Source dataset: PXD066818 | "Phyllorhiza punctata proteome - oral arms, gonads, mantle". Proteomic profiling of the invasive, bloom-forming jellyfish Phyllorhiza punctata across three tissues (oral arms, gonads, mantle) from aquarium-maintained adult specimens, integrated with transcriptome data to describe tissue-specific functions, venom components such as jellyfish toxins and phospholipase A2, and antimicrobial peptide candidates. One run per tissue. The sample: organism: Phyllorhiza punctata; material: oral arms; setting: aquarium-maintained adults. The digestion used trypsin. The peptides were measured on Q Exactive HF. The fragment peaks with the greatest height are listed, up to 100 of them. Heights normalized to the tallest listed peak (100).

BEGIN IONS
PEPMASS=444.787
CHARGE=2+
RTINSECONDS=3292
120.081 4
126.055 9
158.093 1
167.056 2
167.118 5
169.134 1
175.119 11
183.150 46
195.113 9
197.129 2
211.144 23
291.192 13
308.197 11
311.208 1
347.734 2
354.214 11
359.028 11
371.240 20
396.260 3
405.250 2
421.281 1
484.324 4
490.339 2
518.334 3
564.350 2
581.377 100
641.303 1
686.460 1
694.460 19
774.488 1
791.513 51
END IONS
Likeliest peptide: PLPPLPVR (85%)
Modified residues: none
Explained intensity: 87%
Cleavages seen: 6 of 7
Measured neutral mass: 887.559 Da
Assigned peaks:
m/z 158.09: y1-NH3+
m/z 167.12: PP-CO internal
m/z 169.13: PV-CO internal
m/z 175.12: y1+
m/z 183.15: a2+
m/z 195.11: PP internal
m/z 197.13: PV internal
m/z 211.14: b2+
m/z 291.19: y5++
m/z 308.20: b3+
m/z 354.21: y3-NH3+
m/z 371.24: y3+
m/z 396.26: y7++
m/z 405.25: b4+
m/z 421.28: LPPL internal
m/z 484.32: y4+
m/z 490.34: a5+
m/z 518.33: b5+
m/z 564.35: y5-NH3+
m/z 581.38: y5+
m/z 774.49: y7-NH3+
m/z 791.51: y7+